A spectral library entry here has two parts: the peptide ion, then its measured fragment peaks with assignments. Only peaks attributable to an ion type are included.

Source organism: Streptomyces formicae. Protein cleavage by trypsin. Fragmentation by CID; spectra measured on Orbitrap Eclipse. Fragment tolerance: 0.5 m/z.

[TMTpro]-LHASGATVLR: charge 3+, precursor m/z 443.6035
* 278.13 ... 51 <b2++>
* 313.72 ... 28 <b3++>
* 357.21 ... 21 <b4++>
* 385.74 ... 10 <b5++>
* 418.28 ... 26 <b1+>
* 419.48 ... 3 <b1+ M+1>
* 421.22 ... 13 <b6++>
* 437.66 ... 100 <parent-H2O+++>
* 488.30 ... 10 <y4+>
* 489.25 ... 4 <y4+ M+1>
* 521.26 ... 8 <b8++>
* 555.39 ... 15 <b2+>
* 616.36 ... 21 <y6+>
* 703.46 ... 30 <y7+>
* 704.46 ... 10 <y7+ M+1>
* 774.42 ... 17 <y8+>
* 775.43 ... 5 <y8+ M+1>
Match probability: 0.99

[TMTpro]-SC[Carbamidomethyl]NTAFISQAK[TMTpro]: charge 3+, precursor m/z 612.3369
* 369.21 ... 8 <y4++>
* 419.74 ... 6 <b5++>
* 451.32 ... 75 <y1+>
* 452.38 ... 10 <y1+ M+1>
* 493.21 ... 24 <b6++>
* 499.27 ... 5 <y6++>
* 522.40 ... 53 <y2+>
* 523.45 ... 6 <y2+ M+1>
* 549.69 ... 45 <b7++>
* 576.40 ... 11 <y8-H2O++>
* 593.29 ... 19 <b8++>
* 650.45 ... 11 <y3+>
* 657.33 ... 8 <b9++>
* 692.79 ... 100 <b10++>
* 737.41 ... 12 <y4+>
* 985.47 ... 14 <b6+>
* 986.43 ... 6 <b6+ M+1>
* 1098.59 ... 6 <b7+>
Match probability: 0.99